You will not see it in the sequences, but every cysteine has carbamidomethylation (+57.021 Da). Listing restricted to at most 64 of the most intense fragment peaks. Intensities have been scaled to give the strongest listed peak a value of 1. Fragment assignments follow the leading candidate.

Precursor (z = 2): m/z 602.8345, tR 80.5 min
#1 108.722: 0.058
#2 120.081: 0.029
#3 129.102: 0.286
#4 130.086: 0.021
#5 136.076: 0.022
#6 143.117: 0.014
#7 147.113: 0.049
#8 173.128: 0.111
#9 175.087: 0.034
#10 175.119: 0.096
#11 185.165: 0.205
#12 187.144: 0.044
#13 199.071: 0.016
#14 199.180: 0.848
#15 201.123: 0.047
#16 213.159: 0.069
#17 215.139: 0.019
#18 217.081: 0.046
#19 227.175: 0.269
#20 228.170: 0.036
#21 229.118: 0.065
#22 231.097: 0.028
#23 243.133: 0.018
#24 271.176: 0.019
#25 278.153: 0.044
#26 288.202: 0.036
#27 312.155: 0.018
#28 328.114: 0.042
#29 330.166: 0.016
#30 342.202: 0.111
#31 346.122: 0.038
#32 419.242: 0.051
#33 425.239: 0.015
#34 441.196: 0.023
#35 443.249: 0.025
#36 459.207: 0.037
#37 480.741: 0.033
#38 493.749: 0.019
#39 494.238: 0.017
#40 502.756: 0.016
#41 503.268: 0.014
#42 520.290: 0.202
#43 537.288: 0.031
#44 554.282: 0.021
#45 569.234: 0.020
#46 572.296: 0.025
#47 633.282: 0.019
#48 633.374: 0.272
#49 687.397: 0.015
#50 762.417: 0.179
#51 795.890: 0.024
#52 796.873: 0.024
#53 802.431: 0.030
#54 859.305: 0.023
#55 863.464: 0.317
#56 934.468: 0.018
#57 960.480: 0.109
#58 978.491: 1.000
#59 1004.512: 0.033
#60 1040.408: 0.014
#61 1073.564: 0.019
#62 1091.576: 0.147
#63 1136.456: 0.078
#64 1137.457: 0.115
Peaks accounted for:
ion	m/z
y1 +R	175.119
y2 +L	288.202
y3 +M	419.242
y4 +T	520.290
y5 +I	633.374
y6 +E	762.417
y7 +T	863.464
y8 +D	978.491
y9 +L	1091.576
b2 +LL	227.175
b3 +D	342.202
b4 +T	443.249
b5 +E	572.296
y2-NH3	271.176
y4-NH3	503.268
y8-H2O	960.480
y8-H2O(2+)	480.741
y9-H2O	1073.564
y9-H2O(2+)	537.288
b4-H2O	425.239
b5-H2O	554.282
a2	199.180
internal IT-CO	187.144
internal DT-H2O	199.071
internal LD-CO	201.123
internal IT	215.139
internal DT	217.081
internal LD	229.118
internal TE	231.097
internal EI	243.133
internal LDT-H2O	312.155
internal DTE-H2O	328.114
internal LDT	330.166
internal DTE	346.122
internal LDTE	459.207
Shortlist:
1. LLDTEITMLR, 99%
Precursor error: +0.9 ppm
Bond coverage: 9 of 9
From protein: C2 domain-containing protein (AXG93_1783s1160, A0A176VCT9)
Species: Marchantia polymorpha
Precursor neutral mass: 1203.654 Da

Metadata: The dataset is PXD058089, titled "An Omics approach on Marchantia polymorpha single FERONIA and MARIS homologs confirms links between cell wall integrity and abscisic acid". Taxonomy: Marchantia polymorpha. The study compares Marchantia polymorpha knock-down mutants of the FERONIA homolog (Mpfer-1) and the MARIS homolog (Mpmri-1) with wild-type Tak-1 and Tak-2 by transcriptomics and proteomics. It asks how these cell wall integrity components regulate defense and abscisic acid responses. Experimental condition: run type: fraction series; material: thallus with rhizoids; pooled conditions: Tak-1, Tak-2, Mpfer-1, Mpmri-1; extract: strong cation exchange fractionation; fraction: SCX fraction 7. Protease used: trypsin. The peptide ions were fragmented by HCD; the mass spectrometer was Q Exactive Plus.